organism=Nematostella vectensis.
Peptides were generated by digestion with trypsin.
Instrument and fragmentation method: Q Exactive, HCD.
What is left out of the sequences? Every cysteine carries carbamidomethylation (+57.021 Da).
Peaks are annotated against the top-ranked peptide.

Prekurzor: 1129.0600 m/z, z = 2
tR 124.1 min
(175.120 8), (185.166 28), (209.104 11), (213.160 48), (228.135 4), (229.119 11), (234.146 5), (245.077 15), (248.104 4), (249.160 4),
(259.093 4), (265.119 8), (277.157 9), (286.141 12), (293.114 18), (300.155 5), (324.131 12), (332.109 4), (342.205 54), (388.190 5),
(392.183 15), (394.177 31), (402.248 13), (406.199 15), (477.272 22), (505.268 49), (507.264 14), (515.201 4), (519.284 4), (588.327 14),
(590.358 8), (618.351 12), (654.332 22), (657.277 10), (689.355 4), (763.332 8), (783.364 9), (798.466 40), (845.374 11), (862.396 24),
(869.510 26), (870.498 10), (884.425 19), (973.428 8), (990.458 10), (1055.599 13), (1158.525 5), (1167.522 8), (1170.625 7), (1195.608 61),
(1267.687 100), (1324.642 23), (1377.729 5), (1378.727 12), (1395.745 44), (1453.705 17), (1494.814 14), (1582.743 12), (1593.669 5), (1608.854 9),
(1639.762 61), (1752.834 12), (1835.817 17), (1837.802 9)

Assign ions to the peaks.
y2 (234.146); y3 (394.177); y4 (507.264); y5 (654.332); y6 (783.364); y7 (884.425); y10 (1195.608); y11 (1324.642); y12 (1453.705); y13 (1582.743); y14 (1639.762); y15 (1752.834); b2 (213.160); b3 (342.205); b4 (505.268); b5 (618.351); a2 (185.166); a4 (477.272); a5 (590.358); internal VE (229.119); internal YI-28 (249.160); internal EE (259.093); internal EY-28 (265.119); internal YI (277.157); internal EY (293.114); internal IGE (300.155); internal EYI-18 (388.190); internal VEY (392.183); internal EYI (406.199); internal PTLTEF (689.355)

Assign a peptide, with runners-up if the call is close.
{"IVEYIGEEEPTLTEFICSK": "99%"}

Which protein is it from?
PWI domain-containing protein (NEMVEDRAFT_v1g134867, A7SW43), residues 13 to 31.

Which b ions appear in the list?
b2, b3, b4 and b5.